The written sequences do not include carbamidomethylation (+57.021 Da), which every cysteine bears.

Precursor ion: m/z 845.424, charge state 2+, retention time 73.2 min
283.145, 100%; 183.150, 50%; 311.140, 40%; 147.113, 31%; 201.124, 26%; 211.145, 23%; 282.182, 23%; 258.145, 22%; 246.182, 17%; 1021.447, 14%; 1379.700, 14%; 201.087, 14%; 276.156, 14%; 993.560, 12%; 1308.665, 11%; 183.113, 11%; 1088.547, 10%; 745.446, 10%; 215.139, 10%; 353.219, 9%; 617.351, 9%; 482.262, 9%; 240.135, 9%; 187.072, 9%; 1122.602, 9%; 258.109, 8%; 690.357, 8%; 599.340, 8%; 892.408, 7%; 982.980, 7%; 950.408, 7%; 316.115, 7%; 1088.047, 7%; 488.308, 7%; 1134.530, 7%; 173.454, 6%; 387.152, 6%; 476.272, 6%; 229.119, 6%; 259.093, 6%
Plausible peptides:
#1 YFAGEEFTKEEIVK - 99%
Mods: none
Theoretical neutral mass: 1688.8298 Da
Cleavages seen: 9 of 13
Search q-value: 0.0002
Observed mass: 1688.833 Da
Stretches of unproven order: Y1-F2, G4-E5, F7-T8, E11-I12
Labelled peaks: 147.113 -> y1+ | 187.072 -> int GE | 240.135 -> int KE-H2O | 246.182 -> y2+ | 258.109 -> int AGE | 258.145 -> int KE | 259.093 -> int EE | 283.145 -> a2+ | 311.140 -> b2+ | 316.115 -> int GEE | 387.152 -> int AGEE | 488.308 -> y4+ | 599.340 -> y5-H2O+ | 617.351 -> y5+ | 690.357 -> y12++ | 745.446 -> y6+ | 993.560 -> y8+ | 1122.602 -> y9+ | 1308.665 -> y11+ | 1379.700 -> y12+

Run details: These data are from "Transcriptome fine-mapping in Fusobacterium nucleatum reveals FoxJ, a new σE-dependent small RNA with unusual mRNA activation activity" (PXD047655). The sample was sourced from Fusobacterium nucleatum subsp. nucleatum ATCC 23726. Sample details: strain: ATCC 23726; material: cells; genome: NZ_CP028109.1. The protease here was trypsin. Acquisition: HCD on Orbitrap Fusion.